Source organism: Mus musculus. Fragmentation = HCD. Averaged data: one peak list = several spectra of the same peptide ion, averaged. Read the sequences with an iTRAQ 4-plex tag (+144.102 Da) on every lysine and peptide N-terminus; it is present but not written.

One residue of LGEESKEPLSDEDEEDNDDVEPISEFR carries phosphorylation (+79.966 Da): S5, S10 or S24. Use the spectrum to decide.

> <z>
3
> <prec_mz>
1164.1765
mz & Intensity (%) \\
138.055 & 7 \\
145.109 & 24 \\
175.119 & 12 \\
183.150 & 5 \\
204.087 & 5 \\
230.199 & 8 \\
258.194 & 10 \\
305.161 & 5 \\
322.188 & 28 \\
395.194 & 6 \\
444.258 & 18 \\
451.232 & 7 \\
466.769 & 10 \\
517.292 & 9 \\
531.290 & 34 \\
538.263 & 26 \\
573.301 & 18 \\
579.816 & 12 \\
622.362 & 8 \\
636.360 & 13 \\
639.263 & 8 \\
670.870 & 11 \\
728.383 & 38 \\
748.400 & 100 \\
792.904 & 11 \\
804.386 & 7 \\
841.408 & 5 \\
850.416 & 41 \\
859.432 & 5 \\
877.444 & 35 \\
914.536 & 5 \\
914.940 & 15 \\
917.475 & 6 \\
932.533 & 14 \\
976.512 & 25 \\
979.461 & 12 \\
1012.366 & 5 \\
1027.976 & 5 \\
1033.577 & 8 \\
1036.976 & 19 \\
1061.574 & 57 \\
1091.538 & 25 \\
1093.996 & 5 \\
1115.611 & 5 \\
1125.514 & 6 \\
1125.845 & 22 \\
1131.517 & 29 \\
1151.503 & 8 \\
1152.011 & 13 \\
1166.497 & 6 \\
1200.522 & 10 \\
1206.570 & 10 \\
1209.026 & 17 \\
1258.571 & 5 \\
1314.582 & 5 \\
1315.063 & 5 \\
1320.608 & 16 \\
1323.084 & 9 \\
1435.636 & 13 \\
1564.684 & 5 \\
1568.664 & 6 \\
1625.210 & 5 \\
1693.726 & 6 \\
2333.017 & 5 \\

Checked against b7++ at 531.290, b6 at 932.533 and b7 at 1061.574: S10 fits, no fit for S5. On the basis of y4 at 538.263, y6 at 748.400 and y7 at 877.444, the site that fits is S10, not S24. The modification is placed on S10, which gives LGEESKEPLS(ph)DEDEEDNDDVEPISEFR.

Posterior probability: 0.99
Assignments: 145.109 [intact tag] | 175.119 [y1] | 230.199 [a1] | 258.194 [b1] | 305.161 [y2-NH3] | 322.188 [y2] | 444.258 [b3] | 451.232 [y3] | 466.769 [b6++] | 531.290 [b7++] | 538.263 [y4] | 573.301 [b4] | 579.816 [b8++] | 636.360 [b9++] | 670.870 [b10-H3PO4++] | 728.383 [b11-H3PO4++] | 748.400 [y6] | 792.904 [b12-H3PO4++] | 850.416 [b13-H3PO4++] | 859.432 [y7-H2O] | 877.444 [y7] | 914.940 [b14-H3PO4++] | 932.533 [b6] | 976.512 [y8] | 979.461 [b15-H3PO4++] | 1033.577 [a7] | 1036.976 [b16-H3PO4++] | 1061.574 [b7] | 1091.538 [y9] | 1093.996 [b17-H3PO4++] | 1131.517 [parent-H3PO4+++] | 1151.503 [b18-H3PO4++] | 1152.011 [b18-H3PO4++ 13C] | 1166.497 [y20-H3PO4++] | 1206.570 [y10] | 1209.026 [b19-H3PO4++] | 1320.608 [y11] | 1323.084 [b21-H3PO4++] | 1435.636 [y12] | 1564.684 [y13] | 1693.726 [y14]